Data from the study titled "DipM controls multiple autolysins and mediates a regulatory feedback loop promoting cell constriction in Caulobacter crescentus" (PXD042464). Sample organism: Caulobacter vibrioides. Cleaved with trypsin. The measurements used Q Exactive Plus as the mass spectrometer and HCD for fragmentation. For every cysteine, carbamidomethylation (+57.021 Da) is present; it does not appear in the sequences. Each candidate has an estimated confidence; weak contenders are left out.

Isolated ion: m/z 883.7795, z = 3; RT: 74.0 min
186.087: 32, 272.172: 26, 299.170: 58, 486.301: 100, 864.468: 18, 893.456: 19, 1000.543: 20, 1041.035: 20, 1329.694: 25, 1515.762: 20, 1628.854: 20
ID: NALSNAMYGVLADSLEAAEKDPTIR (fairly high, 90%)
Mass error: +1.9 ppm | Intensity explained: 82% | Source protein: Enoyl-CoA hydratase (CCNA_00401, A0A0H3C585) | Neutral mass: 2648.317 Da | Residues the ladder does not order: N1-A2, S4-G9, A12-D13, S14-E16, A17-D21, P22-R25
Fragment ions: 486.30 (y4); 299.17 (b3); 186.09 (b2); 1329.69 (y12); 1515.76 (y14); 1000.54 (y9); 1628.85 (y15); 864.47 (y16++)